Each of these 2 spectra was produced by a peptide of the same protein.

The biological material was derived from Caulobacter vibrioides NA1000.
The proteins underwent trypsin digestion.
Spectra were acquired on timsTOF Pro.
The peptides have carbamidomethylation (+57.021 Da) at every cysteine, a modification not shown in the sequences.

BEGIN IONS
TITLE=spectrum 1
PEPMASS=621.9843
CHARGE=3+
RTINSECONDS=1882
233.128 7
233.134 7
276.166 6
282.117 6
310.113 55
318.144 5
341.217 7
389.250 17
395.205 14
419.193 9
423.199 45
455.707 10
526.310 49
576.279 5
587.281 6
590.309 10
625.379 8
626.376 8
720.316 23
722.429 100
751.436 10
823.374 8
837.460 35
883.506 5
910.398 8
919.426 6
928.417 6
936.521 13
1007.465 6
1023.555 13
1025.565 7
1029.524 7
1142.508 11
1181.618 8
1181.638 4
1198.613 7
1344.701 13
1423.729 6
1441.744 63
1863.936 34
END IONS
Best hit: GDHLPYGTSVDPVHITR
Chance of being right: 0.99
Peaks accounted for: 276.166 = y2 | 389.250 = y3 | 526.310 = y4 | 625.379 = y5 | 722.429 = y6 | 837.460 = y7 | 936.521 = y8 | 1023.555 = y9 | 1181.618 = y11 | 1344.701 = y12 | 1441.744 = y13 | 310.113 = b3 | 423.199 = b4 | 928.417 = b9 | 1142.508 = b11 | 1423.729 = y13-H2O | 823.374 = b8-H2O | 910.398 = b9-H2O | 455.707 = b9-H2O^2+ | 282.117 = a3 | 395.205 = a4 | 1863.936 = precursor | 318.144 = int PYG | 419.193 = int PYGT

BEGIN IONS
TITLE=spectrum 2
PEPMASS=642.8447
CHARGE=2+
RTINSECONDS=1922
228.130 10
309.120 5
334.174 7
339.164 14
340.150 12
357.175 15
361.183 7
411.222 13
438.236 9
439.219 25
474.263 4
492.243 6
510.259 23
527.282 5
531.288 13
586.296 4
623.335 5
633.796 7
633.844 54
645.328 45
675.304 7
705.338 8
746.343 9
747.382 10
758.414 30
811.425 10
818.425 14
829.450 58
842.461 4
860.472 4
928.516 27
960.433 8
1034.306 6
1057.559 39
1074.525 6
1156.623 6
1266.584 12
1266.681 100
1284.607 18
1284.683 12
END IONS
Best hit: QVEVAINGIGER
Chance of being right: 0.90
Peaks accounted for: 361.183 = y3 | 474.263 = y4 | 531.288 = y5 | 645.328 = y6 | 758.414 = y7 | 829.450 = y8 | 928.516 = y9 | 1057.559 = y10 | 1156.623 = y11 | 228.130 = b2 | 357.175 = b3 | 527.282 = b5 | 811.425 = b8 | 339.164 = b3-H2O | 340.150 = b3-NH3 | 438.236 = b4-H2O | 439.219 = b4-NH3 | 510.259 = b5-NH3 | 623.335 = b6-NH3 | 633.844 = precursor-H2O^2+ | 1284.683 = precursor

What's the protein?
2-isopropylmalate synthase (leuA, B8H607).

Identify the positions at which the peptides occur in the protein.
QVEVAINGIGER (234-245), GDHLPYGTSVDPVHITR (262-278).

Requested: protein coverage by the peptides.
29 out of 524 residues (6%).